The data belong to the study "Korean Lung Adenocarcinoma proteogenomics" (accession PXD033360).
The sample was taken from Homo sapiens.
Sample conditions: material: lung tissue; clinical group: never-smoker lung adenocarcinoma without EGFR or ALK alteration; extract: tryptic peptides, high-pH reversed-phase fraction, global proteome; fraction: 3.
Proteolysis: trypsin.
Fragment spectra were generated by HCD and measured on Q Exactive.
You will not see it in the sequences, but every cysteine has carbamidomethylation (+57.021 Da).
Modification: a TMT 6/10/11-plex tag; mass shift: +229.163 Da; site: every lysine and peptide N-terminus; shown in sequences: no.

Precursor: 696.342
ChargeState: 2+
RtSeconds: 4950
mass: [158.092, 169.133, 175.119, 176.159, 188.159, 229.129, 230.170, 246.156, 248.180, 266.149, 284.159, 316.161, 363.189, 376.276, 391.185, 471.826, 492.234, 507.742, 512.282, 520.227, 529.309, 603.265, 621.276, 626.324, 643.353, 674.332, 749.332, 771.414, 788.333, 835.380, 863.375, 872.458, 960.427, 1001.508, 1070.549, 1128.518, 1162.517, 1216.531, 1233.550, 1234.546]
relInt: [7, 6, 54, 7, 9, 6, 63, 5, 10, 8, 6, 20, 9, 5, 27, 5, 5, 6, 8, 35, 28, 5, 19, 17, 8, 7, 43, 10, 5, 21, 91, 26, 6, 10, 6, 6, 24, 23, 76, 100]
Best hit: unassigned